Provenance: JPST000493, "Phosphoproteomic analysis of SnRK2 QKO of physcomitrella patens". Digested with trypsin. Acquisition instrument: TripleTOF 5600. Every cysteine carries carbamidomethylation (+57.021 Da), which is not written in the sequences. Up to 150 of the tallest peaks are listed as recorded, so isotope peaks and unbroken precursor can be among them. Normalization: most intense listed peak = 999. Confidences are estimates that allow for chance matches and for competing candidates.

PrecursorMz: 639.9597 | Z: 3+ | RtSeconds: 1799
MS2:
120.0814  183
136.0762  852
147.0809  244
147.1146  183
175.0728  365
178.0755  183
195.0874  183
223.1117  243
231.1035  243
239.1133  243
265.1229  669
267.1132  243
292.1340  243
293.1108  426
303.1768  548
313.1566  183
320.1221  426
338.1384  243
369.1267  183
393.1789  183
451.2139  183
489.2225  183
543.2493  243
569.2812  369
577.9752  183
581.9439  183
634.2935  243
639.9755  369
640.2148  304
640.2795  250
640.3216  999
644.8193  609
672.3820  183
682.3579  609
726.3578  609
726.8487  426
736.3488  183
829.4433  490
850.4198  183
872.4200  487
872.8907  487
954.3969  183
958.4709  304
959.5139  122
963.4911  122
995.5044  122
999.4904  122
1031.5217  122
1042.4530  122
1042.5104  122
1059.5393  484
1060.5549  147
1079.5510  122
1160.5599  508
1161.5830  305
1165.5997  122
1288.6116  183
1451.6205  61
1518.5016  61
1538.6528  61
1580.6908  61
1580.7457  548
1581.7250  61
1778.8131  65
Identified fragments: 136.0762 Imm-Y; 644.8193 y10++; 682.3579 y5; 726.3578 y11++; 303.1768 y2; 1580.7457 y12; 1160.5599 y9; 829.4433 y6; 872.4200 y13++; 1059.5393 y8; 320.1221 b3-H2O; 569.2812 y4; 175.0728 b2; 958.4709 y7; 338.1384 b3; 634.2935 precursor-NH3+++; 120.0814 Imm-F; 393.1789 YQT internal; 581.9439 y13+++; 1288.6116 y10; 1042.5104 y8-NH3
Best candidate: SSYEYQTTEFLHEQR
How sure: very strong
Monoisotopic mass: 1916.8541 Da
Precursor mass error: +1.7 ppm
Share of listed intensity explained: 47%
Neutral mass: 1916.857 Da
Residues whose order the peaks leave open: H12-E13, Q14-R15